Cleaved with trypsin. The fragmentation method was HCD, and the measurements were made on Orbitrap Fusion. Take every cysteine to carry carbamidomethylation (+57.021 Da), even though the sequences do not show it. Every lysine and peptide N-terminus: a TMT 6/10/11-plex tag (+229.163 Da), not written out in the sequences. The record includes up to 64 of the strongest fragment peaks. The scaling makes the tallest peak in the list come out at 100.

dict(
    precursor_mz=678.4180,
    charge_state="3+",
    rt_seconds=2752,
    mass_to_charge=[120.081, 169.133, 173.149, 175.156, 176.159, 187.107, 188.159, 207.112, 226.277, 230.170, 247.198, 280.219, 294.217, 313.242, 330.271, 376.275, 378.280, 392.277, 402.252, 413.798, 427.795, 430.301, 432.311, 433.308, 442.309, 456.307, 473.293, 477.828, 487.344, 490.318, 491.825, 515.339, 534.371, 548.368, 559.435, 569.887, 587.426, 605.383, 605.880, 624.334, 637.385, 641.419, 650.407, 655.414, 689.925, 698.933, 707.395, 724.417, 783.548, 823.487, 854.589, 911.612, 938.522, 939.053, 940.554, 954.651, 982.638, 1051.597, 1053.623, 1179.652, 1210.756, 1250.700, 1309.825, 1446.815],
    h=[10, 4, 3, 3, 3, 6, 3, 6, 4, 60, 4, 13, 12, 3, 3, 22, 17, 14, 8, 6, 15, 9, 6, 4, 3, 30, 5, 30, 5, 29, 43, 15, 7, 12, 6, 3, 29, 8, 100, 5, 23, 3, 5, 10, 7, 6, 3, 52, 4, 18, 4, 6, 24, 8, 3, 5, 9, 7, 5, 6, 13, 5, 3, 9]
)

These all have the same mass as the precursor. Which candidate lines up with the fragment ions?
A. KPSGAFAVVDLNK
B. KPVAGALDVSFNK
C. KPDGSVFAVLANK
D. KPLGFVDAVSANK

It is B, KPVAGALDVSFNK. Match counts for b and y ions: 5 for A, 25 for B, 5 for C and 8 for D.

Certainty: high
Assigned peaks: 120.081 immonium F | 187.107 VS internal | 230.170 cleaved tag | 294.217 b1²⁺ | 376.275 y1 | 392.277 b3²⁺ | 427.795 b4²⁺ | 456.307 b5²⁺ | 473.293 y2-NH3 | 490.318 y2 | 491.825 b6²⁺ | 548.368 b7²⁺ | 559.435 a1 | 587.426 b1 | 605.880 b8²⁺ | 637.385 y3 | 655.414 b9²⁺ | 689.925 b10-H2O²⁺ | 698.933 b10²⁺ | 707.395 y4-NH3 | 724.417 y4 | 783.548 b3 | 823.487 y5 | 854.589 b4 | 911.612 b5 | 954.651 a6 | 982.638 b6 | 1051.597 y7 | 1179.652 y9 | 1210.756 b8 | 1250.700 y10 | 1309.825 b9 | 1446.815 y12